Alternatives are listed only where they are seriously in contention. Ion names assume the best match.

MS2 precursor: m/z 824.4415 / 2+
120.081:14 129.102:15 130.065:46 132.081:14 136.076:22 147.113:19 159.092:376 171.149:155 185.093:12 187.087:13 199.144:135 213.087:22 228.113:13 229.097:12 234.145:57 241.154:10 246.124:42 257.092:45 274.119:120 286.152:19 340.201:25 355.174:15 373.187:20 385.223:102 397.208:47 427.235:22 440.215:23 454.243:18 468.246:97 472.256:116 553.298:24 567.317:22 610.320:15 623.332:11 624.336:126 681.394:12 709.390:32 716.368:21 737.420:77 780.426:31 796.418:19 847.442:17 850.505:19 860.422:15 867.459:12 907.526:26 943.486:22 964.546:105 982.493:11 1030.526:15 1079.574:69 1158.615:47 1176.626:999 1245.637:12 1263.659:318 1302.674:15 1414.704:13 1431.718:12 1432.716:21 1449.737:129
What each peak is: 129.102 (y1-18); 136.076 (Imm-Y); 147.113 (y1); 159.092 (Imm-W); 171.149 (a2); 185.093 (internal SP); 199.144 (b2); 213.087 (internal PD); 234.145 (y2); 246.124 (internal WS-28); 274.119 (internal WS); 355.174 (internal VWS-18); 373.187 (internal VWS); 385.223 (b3); 397.208 (y3); 440.215 (internal PDGGL); 454.243 (b4-18); 468.246 (y4); 472.256 (b4); 553.298 (internal PDGGLL); 567.317 (y5); 623.332 (y13-18^2); 624.336 (y6); 716.368 (y14-18^2); 737.420 (y7); 850.505 (y8); 907.526 (y9); 964.546 (y10); 1079.574 (y11); 1158.615 (y12-18); 1176.626 (y12); 1245.637 (y13-18); 1263.659 (y13); 1431.718 (y14-18); 1432.716 (y14-17); 1449.737 (y14)
Best candidate: VVWSPDGGLLGVAYSK
ID confidence: high
Modified residues: none; Backbone bonds with an ion: 14 of 15; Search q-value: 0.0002; Precursor neutral mass: 1646.868 Da; Order not fixed by the main ion series: none

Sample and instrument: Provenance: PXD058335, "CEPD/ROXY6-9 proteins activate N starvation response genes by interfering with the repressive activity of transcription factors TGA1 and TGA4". Source species: Arabidopsis thaliana. For digestion, trypsin was used. The instrument used was Q Exactive HF. Fragment m/z values are singly charged equivalents where a charge could be assigned, and as recorded otherwise.